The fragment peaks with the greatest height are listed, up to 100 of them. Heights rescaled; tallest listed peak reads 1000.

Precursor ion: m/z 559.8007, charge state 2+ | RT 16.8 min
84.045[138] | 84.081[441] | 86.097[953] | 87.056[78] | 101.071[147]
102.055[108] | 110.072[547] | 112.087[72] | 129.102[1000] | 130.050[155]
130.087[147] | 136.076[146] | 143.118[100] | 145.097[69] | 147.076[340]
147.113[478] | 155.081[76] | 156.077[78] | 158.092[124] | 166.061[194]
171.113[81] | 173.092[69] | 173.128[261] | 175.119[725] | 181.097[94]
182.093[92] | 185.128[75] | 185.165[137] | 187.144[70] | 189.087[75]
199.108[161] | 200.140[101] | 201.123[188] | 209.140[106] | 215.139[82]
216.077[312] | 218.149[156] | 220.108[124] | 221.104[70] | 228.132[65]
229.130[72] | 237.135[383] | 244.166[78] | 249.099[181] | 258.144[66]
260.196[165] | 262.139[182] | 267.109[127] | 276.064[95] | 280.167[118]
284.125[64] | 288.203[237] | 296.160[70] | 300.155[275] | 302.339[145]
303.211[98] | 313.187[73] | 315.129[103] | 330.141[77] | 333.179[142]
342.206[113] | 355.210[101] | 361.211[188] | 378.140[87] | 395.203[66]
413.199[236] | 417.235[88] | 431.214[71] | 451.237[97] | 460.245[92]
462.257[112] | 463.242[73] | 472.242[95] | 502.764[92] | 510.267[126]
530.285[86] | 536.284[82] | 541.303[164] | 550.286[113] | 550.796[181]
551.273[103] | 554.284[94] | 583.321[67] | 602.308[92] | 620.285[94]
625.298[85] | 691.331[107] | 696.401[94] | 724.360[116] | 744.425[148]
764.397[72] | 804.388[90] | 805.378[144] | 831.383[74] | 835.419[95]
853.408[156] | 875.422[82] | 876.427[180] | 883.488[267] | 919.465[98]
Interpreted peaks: 129.102 -> y1-H2O | 86.097 -> imm. L/I | 110.072 -> imm. H | 147.113 -> y1 | 84.081 -> imm. K-NH3 | 300.155 -> int. LDA | 550.796 -> precursor-H2O++ | 130.087 -> y1-NH3 | 510.267 -> y9++ | 355.210 -> y3 | 143.118 -> a2 | 835.419 -> b8 | 696.401 -> y6 | 417.235 -> y7++ | 536.284 -> b5 | 171.113 -> b2 | 764.397 -> b7 | 583.321 -> y5 | 258.144 -> a3
Match: VADHLLDAHK
Estimated probability: 0.99
Mods: none; Molecular formula: C49H79N15O15; Precursor mass error: -1.0 ppm; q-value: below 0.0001; Neutral mass: 1117.587 Da

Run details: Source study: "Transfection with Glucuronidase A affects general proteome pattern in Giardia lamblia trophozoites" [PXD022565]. The sample material stems from Giardia duodenalis assemblage B. Sample conditions: strain: WBC6; material: trophozoites; genotype: wild type (untransfected); medium: modified TYI-S-33. Proteolysis was carried out with trypsin. Measured on Q Exactive HF (HCD).